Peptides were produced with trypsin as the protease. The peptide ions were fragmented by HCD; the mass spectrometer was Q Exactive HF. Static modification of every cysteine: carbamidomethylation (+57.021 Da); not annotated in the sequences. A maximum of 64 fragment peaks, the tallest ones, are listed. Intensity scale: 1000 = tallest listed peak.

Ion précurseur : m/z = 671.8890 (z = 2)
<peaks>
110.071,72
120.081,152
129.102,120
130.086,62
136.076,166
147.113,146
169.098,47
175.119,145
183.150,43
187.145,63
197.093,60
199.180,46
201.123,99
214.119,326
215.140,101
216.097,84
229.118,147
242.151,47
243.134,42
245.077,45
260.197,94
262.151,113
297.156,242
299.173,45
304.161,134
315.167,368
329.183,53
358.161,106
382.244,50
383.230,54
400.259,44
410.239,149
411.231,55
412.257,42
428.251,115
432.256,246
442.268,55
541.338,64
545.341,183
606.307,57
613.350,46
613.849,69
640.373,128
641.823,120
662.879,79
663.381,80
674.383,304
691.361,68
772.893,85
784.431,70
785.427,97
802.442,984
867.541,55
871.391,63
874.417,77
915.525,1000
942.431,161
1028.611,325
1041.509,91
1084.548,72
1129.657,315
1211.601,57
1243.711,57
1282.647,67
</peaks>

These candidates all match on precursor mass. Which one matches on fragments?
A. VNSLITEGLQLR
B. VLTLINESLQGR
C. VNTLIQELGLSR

Candidate C.

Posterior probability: 99%
What each peak is:
m/z 175.119: y1
m/z 187.145: int. TL-CO
m/z 197.093: b2-NH3
m/z 201.123: int. LS
m/z 214.119: b2
m/z 215.140: int. TL
m/z 216.097: int. NT
m/z 242.151: int. IQ
m/z 243.134: int. EL
m/z 262.151: y2
m/z 297.156: b3-H2O
m/z 315.167: b3
m/z 329.183: y6-NH3²⁺
m/z 410.239: b4-H2O
m/z 428.251: b4
m/z 432.256: y4
m/z 442.268: int. NTLI
m/z 541.338: b5
m/z 545.341: y5
m/z 613.350: y11-H2O²⁺
m/z 613.849: y11-H2O²⁺ 13C
m/z 662.879: precursor-H2O²⁺
m/z 663.381: precursor-NH3²⁺
m/z 674.383: y6
m/z 784.431: y7-H2O
m/z 802.442: y7
m/z 915.525: y8
m/z 1028.611: y9
m/z 1129.657: y10
m/z 1243.711: y11